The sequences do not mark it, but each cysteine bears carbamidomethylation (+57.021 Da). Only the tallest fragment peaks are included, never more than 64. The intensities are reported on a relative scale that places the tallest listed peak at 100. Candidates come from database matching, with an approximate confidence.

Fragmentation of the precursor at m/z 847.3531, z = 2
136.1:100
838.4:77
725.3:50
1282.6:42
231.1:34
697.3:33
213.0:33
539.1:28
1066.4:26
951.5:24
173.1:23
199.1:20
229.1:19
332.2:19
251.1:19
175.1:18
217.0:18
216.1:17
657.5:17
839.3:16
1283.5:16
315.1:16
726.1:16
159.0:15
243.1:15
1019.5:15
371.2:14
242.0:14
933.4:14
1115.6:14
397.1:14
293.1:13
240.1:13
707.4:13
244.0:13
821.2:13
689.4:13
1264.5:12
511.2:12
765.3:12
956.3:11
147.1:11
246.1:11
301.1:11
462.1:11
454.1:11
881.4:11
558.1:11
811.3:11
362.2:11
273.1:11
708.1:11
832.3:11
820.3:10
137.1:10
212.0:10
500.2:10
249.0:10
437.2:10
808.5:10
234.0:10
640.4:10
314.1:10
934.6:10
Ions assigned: Imm-Y = 136.1, Imm-W = 159.0, y2-H2O+ = 231.1, y2+ = 249.0, a5+ = 511.2, b5+ = 539.1, a6+ = 697.3, b6+ = 725.3, b6+ isotope = 726.1, b7-H2O+ = 820.3, b7-NH3+ = 821.2, b8-H2O+ = 933.4, b8+ = 951.5, b9+ = 1066.4, b11-H2O+ = 1264.5, b11+ = 1282.6, b11+ isotope = 1283.5
Top hit: GNDDHWIIDTDYET [near certain, 98%]
Molecular formula: C73H100N18O29
Mass error: +0.8 ppm
Bonds covered: 6 of 13
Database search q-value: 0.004
Specificity: one end was not made by the enzyme

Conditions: Protein digestion was performed with trypsin. Fragment ions were generated by HCD. The fragment scans are low resolution (about ±0.5 m/z).